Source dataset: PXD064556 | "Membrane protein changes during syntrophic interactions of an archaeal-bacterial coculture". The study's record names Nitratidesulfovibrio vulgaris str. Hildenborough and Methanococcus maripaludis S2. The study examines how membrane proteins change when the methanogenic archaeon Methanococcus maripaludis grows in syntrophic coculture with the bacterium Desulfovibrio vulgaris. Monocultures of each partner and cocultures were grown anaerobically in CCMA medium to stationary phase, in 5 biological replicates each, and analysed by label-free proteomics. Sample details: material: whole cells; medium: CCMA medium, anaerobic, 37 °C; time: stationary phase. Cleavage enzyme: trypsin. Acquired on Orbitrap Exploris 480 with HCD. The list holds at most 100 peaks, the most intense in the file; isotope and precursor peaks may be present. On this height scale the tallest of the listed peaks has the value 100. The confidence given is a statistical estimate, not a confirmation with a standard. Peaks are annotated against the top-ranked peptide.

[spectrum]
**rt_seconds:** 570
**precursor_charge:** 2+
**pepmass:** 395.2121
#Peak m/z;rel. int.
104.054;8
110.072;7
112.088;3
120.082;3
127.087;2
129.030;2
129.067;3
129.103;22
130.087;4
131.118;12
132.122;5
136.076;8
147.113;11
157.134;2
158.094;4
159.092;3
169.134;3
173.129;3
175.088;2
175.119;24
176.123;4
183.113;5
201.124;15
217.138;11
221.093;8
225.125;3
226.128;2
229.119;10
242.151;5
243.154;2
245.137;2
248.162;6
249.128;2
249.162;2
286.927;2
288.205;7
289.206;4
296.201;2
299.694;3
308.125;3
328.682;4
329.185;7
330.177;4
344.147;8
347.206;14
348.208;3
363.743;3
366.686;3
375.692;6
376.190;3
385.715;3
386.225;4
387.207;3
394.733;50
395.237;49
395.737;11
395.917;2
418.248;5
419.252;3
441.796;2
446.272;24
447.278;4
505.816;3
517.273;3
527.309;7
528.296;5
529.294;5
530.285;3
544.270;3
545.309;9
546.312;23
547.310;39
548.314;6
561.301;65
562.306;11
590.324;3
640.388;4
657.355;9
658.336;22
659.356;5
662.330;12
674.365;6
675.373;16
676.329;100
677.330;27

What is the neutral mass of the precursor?
Using (m/z − 1.00728) × 2, the mass is 788.410 Da.

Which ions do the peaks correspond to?
112.09  R-NH3 immonium
158.09  y1-NH3
175.12  y1
176.12  y1 isotope
201.12  a2
229.12  b2
330.18  y3-NH3
344.15  b3
347.21  y3
348.21  y3 isotope
446.27  y4
447.28  y4 isotope
561.30  y5
562.31  y5 isotope
676.33  y6
677.33  y6 isotope

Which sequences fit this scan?
IDDVTAR
Probability correct: 99%

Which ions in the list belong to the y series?
y1, y3, y4, y5 and y6.